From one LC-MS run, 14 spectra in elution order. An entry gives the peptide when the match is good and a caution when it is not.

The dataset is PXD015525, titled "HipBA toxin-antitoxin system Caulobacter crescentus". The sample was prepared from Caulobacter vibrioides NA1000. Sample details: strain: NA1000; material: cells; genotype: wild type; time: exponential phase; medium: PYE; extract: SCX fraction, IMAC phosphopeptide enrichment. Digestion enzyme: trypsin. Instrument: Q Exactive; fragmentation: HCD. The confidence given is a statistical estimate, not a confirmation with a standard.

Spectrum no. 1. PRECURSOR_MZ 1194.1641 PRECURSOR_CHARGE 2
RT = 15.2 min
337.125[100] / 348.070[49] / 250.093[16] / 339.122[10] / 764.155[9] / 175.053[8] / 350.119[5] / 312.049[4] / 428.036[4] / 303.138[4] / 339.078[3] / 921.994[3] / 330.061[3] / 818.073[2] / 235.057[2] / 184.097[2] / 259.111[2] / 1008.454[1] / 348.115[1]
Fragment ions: none
ID: no peptide assigned

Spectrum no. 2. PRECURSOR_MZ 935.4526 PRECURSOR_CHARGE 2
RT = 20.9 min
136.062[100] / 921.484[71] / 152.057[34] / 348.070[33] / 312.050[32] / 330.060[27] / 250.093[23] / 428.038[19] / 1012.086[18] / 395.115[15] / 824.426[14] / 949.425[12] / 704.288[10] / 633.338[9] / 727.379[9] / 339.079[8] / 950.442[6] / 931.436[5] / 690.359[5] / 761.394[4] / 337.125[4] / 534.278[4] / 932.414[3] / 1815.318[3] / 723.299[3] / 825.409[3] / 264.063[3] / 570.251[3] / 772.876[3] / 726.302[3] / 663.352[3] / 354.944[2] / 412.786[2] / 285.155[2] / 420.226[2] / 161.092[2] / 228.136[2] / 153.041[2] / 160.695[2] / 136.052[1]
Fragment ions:
161.092  y2+
727.379  y9+
824.426  y10+
921.484  y11+
949.425  b9+
704.288  b7-H2O+
228.136  AGV internal
285.155  GVQ internal
420.226  PPPQ internal
ID: EYSDAGVQVPPPQGGVGAAA, probability 60%

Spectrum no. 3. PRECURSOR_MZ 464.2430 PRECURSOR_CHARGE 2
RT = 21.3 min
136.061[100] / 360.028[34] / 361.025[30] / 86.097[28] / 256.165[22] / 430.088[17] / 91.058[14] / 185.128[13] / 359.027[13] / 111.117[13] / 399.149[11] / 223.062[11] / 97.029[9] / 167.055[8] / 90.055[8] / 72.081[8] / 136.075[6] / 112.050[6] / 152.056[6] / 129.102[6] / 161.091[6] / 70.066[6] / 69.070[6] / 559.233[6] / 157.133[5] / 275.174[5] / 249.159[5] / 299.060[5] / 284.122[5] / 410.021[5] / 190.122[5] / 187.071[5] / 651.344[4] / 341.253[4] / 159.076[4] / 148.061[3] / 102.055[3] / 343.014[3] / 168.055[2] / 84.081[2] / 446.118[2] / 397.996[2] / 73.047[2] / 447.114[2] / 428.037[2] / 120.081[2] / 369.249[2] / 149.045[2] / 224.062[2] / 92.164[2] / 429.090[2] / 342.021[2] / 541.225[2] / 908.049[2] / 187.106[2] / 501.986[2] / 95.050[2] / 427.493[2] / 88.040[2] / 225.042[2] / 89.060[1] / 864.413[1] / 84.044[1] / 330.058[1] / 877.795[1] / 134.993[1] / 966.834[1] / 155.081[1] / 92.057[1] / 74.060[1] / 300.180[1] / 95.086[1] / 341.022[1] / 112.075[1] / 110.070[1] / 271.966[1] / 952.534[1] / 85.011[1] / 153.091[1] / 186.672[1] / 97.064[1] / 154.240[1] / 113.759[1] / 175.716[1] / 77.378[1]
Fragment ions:
90.055  y1+
161.091  y2+
559.233  y6+
185.128  b2+
256.165  b3+
369.249  b4+
541.225  y6-H2O+
157.133  a2+
341.253  a4+
70.066  immonium P
84.044  immonium E-H2O
86.097  immonium L/I
88.040  immonium D
102.055  immonium E
ID: LAALPGEDAA, probability 65%

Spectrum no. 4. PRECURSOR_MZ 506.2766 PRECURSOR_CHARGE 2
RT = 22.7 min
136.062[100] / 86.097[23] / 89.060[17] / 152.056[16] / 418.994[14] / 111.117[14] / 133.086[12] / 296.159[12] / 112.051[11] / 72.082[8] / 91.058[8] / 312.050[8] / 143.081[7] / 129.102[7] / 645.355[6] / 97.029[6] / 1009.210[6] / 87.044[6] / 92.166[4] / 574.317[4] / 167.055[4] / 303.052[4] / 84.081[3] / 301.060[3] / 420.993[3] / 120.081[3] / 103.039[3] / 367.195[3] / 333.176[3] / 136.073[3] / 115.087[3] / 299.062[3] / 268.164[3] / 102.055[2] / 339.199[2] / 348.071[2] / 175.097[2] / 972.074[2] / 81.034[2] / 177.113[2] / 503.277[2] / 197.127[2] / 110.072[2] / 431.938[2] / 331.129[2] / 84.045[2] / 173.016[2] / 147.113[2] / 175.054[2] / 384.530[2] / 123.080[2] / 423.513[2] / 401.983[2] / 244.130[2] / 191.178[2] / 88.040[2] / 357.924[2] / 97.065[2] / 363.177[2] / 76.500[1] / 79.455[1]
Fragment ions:
147.113  y1+
333.176  y3+
503.277  y5+
574.317  y6+
645.355  y7+
296.159  b3+
367.195  b4+
129.102  y1-H2O+
244.130  y2-H2O+
84.045  a1+
197.127  a2+
268.164  a3+
339.199  a4+
72.082  immonium V
84.081  immonium K-NH3
86.097  immonium L/I
88.040  immonium D
ID: [-17.0265]-QLAAAAAVADK, probability 99%
Precursor error: -1.0 ppm

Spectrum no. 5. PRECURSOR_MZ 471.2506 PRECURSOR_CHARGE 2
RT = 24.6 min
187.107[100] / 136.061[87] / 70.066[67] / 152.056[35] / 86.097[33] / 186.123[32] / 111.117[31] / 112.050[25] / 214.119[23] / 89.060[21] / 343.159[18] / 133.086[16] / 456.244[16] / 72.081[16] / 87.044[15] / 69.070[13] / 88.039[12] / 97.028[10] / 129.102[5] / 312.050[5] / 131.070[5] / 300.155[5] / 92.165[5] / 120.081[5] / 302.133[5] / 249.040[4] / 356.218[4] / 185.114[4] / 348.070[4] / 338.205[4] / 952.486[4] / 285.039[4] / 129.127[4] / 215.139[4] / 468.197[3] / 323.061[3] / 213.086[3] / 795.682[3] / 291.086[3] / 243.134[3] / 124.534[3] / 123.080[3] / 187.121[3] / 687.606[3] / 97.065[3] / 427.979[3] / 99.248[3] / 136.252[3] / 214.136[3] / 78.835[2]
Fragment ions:
187.107  y2+
302.133  y3+
214.119  b2+
343.159  b3+
456.244  b4+
186.123  a2+
213.086  DP internal
215.139  EL-CO internal
243.134  EL internal
300.155  LAD internal
338.205  ELL-H2O internal
356.218  ELL internal
70.066  immonium P
72.081  immonium V
86.097  immonium L/I
88.039  immonium D
ID: NVELLADPA, probability 60%

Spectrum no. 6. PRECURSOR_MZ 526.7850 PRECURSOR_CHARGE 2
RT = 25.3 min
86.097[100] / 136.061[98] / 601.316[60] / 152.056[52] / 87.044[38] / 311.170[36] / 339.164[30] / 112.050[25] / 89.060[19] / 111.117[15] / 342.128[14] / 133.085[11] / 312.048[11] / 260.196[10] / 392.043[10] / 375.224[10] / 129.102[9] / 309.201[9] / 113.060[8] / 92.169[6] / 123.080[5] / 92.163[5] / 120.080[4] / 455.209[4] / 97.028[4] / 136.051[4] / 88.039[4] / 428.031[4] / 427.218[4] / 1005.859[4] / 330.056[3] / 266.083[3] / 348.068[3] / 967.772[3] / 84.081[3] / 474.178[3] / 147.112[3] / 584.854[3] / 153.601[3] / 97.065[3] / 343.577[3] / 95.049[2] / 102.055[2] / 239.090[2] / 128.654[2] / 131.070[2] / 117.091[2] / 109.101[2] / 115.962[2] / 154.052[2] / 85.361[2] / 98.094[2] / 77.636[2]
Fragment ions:
147.112  y1+
260.196  y2+
375.224  y3+
601.316  y5+
339.164  b3+
129.102  y1-H2O+
311.170  a3+
342.128  PED internal
455.209  IPED internal
84.081  immonium K-NH3
86.097  immonium L/I
88.039  immonium D
102.055  immonium E
ID: [-17.0265]-QNIIPEDLK, probability 95%
Precursor error: +0.4 ppm

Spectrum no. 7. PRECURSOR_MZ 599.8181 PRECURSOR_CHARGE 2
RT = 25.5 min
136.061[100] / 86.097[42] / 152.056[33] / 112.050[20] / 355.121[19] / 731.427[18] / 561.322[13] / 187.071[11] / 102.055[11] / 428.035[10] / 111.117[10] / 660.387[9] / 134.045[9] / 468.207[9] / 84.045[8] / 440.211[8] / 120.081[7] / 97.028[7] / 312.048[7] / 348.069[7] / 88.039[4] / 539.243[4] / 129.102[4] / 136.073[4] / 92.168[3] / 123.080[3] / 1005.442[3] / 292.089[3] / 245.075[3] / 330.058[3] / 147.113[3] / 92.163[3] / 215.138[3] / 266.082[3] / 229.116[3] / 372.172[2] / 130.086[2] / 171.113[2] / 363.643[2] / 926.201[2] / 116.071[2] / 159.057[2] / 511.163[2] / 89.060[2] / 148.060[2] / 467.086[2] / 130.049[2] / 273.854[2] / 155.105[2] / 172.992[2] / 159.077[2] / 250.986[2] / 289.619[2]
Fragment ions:
147.113  y1+
561.322  y5+
660.387  y6+
731.427  y7+
355.121  b4+
468.207  b5+
539.243  b6+
129.102  y1-H2O+
130.086  y1-NH3+
84.045  a1+
440.211  a5+
86.097  immonium L/I
102.055  immonium E
ID: [-17.0265]-QGEGLAVVESVK, probability 90%
Precursor error: -2.1 ppm

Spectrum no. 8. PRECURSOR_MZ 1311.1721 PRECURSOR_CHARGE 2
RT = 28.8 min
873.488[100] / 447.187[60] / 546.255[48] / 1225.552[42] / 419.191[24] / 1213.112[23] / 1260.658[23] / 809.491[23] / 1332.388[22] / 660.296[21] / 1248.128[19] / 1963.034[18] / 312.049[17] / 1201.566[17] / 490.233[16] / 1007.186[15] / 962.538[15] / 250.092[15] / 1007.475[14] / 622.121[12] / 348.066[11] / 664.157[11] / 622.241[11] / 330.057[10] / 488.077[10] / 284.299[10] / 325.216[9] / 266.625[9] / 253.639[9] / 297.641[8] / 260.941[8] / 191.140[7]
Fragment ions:
873.488  y9+
1260.658  y13+
447.187  b4+
546.255  b5+
660.296  b6+
809.491  y9-CH4SO+
419.191  a4+
490.233  PYTGA internal
ID: [-17.0265]-QTAYVNPYTGAVLGTTQPGGVM[+15.9949]GVIK, probability 60%

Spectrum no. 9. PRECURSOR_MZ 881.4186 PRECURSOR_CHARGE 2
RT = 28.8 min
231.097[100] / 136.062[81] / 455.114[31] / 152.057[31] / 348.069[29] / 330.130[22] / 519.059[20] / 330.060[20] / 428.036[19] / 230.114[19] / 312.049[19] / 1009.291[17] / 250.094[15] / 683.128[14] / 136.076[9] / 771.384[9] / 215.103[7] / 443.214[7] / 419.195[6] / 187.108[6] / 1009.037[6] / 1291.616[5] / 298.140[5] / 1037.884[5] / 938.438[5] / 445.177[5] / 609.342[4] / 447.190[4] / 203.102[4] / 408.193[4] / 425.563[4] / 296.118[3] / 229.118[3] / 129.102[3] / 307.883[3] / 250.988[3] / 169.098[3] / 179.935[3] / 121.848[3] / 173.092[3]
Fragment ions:
231.097  y2+
215.103  b2+
330.130  b3+
443.214  b4+
771.384  b7+
187.108  a2+
ID: DVDLSQIQGLDLSM[+15.9949]PD, probability 55%

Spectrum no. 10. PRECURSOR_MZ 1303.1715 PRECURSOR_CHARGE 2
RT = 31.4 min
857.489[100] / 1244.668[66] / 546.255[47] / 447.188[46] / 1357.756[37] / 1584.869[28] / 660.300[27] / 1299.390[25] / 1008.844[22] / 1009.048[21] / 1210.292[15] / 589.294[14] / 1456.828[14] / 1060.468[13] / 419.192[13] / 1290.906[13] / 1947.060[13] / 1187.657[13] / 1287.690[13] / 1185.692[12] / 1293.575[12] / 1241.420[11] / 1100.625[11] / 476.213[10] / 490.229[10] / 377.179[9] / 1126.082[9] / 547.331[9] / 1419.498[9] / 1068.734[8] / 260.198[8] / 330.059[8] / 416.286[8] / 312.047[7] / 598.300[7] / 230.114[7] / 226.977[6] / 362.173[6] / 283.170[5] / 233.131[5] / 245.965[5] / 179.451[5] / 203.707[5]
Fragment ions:
260.198  y2+
416.286  y4+
547.331  y5+
857.489  y9+
1187.657  y12+
1244.668  y13+
1357.756  y14+
1456.828  y15+
1584.869  y17+
447.188  b4+
546.255  b5+
660.300  b6+
1060.468  b10-H2O+
419.192  a4+
230.114  TQ internal
362.173  PYT internal
476.213  NPYT internal
490.229  PYTGA internal
ID: [-17.0265]-QTAYVNPYTGAVLGTTQPGGVMGVIK, probability 90%
Precursor error: +1.0 ppm

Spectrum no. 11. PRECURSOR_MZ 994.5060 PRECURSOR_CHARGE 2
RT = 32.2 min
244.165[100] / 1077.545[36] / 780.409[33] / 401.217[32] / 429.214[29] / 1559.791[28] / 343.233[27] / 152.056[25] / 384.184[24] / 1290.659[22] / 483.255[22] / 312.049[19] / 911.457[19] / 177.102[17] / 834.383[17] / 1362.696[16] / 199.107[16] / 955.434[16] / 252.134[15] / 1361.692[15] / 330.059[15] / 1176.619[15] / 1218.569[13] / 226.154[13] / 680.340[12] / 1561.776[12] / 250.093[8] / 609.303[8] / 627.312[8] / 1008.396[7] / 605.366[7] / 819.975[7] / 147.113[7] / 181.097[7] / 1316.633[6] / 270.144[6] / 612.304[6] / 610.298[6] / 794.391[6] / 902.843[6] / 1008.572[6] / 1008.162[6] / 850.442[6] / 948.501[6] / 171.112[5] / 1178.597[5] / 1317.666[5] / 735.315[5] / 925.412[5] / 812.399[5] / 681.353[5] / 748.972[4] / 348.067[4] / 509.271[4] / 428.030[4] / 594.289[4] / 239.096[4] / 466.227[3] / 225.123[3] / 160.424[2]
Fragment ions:
147.113  y1+
244.165  y2+
343.233  y3+
605.366  y5+
948.501  y8+
1077.545  y9+
1176.619  y10+
1290.659  y11+
1361.692  y12+
681.353  y12++
1559.791  y14+
780.409  y14++
225.123  b2+
429.214  b4+
627.312  b6+
812.399  b8+
911.457  b9+
226.154  y2-H2O+
609.303  b6-H2O+
680.340  b7-H2O+
794.391  b8-H2O+
401.217  a4+
171.112  LG internal
181.097  PT-H2O internal
199.107  PT internal
252.134  PTA-H2O internal
270.144  PTA internal
384.184  PTAN internal
483.255  PTANV internal
1362.696  y12+ isotope
ID: [-17.0265]-QLGFPTANVEVEDYVVPK, probability 99%
Precursor error: +1.8 ppm

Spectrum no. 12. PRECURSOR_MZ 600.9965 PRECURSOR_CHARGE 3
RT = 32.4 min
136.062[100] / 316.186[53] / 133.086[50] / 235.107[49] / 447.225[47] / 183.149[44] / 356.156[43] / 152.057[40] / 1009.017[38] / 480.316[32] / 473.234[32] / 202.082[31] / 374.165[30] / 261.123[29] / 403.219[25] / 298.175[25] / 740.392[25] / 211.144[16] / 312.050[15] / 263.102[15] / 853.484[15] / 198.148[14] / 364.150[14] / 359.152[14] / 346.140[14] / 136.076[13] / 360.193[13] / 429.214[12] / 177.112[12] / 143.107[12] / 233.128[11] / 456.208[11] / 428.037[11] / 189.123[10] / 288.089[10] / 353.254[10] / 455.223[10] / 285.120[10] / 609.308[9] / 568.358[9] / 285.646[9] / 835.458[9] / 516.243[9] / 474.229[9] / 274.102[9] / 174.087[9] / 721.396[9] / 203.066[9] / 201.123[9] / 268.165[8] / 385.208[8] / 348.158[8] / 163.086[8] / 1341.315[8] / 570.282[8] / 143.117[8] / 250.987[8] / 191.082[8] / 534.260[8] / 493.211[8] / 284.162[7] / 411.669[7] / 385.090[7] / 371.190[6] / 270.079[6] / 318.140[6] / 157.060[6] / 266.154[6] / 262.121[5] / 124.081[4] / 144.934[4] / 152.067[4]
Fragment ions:
316.186  y3+
403.219  y4+
202.082  b2+
374.165  b4+
473.234  b5+
570.282  b6+
740.392  b8+
853.484  b9+
201.123  y2-H2O+
298.175  y3-H2O+
385.208  y4-H2O+
285.120  b3-H2O+
356.156  b4-H2O+
455.223  b5-H2O+
456.208  b5-NH3+
835.458  b9-H2O+
174.087  a2+
268.165  AVP internal
284.162  VSP internal
348.158  SPY internal
360.193  PYV internal
447.225  VSPY internal
480.316  PLGLV internal
136.076  immonium Y
ID: NSTAVPLGLVSPYVSPLS, probability 90%
Precursor error: +0.4 ppm

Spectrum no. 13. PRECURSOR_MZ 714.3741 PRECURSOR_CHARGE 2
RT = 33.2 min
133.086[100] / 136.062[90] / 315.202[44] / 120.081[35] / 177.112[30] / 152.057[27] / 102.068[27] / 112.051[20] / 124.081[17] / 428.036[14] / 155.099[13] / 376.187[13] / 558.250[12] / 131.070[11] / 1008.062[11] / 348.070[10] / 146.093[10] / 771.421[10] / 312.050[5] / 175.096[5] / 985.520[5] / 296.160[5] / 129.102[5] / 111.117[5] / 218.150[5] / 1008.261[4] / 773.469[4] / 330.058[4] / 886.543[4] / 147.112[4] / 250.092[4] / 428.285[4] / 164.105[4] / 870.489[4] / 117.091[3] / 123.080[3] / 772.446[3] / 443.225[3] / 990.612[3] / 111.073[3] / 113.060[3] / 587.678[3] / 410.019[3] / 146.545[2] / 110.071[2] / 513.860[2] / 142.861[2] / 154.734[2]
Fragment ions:
147.112  y1+
218.150  y2+
315.202  y3+
428.285  y4+
771.421  y7+
870.489  y8+
985.520  y9+
296.160  b3+
443.225  b4+
558.250  b5+
129.102  y1-H2O+
376.187  LFD internal
120.081  immonium F
ID: [-17.0265]-QALFDVDLDIPAK, probability 99%
Precursor error: -0.5 ppm

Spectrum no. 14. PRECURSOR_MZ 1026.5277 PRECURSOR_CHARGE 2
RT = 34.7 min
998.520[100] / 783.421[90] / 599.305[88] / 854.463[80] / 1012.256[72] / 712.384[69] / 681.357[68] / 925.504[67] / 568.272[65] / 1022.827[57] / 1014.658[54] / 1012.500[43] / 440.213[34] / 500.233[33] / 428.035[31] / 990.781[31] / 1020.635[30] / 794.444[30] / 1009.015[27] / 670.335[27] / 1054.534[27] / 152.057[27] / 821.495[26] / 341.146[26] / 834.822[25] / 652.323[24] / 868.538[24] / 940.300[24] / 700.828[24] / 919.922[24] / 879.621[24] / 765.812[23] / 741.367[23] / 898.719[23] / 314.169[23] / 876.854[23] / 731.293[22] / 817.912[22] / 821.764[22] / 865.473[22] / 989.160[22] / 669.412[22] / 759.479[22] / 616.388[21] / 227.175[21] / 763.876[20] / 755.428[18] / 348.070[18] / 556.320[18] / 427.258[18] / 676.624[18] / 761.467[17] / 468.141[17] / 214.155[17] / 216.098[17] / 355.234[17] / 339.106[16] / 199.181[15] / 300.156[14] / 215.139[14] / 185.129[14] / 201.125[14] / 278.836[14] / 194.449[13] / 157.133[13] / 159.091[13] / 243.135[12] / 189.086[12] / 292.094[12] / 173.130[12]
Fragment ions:
998.520  y10+
300.156  b3+
500.233  b5+
599.305  b6+
712.384  b7+
783.421  b8+
854.463  b9+
925.504  b10+
1054.534  b11+
755.428  a8+
314.169  LEA internal
341.146  PGDA internal
355.234  QIL internal
440.213  PGDAV internal
568.272  PGDAVQ internal
ID: ADLEAVLAAAEPGDAVQILAD, probability 70%